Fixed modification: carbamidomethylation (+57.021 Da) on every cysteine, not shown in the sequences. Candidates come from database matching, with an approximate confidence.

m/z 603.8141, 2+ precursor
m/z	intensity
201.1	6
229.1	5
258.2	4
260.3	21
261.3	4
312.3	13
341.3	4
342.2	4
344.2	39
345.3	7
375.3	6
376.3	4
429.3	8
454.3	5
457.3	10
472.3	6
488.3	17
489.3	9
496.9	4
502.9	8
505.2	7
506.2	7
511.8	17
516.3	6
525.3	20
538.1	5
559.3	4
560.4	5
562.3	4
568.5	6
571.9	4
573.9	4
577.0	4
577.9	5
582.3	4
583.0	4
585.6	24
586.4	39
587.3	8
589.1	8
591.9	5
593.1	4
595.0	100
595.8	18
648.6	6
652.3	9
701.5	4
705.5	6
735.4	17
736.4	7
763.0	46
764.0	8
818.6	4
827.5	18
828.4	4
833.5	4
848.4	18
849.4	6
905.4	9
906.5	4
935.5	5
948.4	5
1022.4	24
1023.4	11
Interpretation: ALSSLQTTEEK [99%]
Modified residues: none; Theoretical neutral mass: 1205.6139 Da; Bonds covered: 5 of 10; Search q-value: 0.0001; Measured neutral mass: 1205.614 Da; Stretches of unproven order: A1-L2, Q6-T7, T8-K11
Identified fragments: 735.4 [y6]; 848.4 [y7]; 935.5 [y8]; 1022.4 [y9]; 511.8 [y9++]; 472.3 [b5]; 701.5 [b7]; 258.2 [y2-H2O]; 488.3 [y4-H2O]; 341.3 [b4-H2O]; 454.3 [b5-H2O]; 582.3 [b6-H2O]; 595.0 [parent-H2O++]; 736.4 [y6 isotope]; 849.4 [y7 isotope]; 1023.4 [y9 isotope]

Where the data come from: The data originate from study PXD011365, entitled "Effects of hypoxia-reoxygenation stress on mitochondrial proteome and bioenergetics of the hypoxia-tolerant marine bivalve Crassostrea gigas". The sample material stems from Magallana gigas. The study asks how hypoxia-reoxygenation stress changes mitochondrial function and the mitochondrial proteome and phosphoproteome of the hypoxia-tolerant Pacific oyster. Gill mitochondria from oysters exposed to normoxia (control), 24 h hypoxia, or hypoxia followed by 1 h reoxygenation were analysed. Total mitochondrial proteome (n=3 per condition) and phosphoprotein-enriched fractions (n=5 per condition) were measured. Experimental condition: material: gill mitochondria; extract: phosphoprotein-enriched mitochondrial proteins. Proteolysis: trypsin. Fragment tolerance: 0.5 m/z.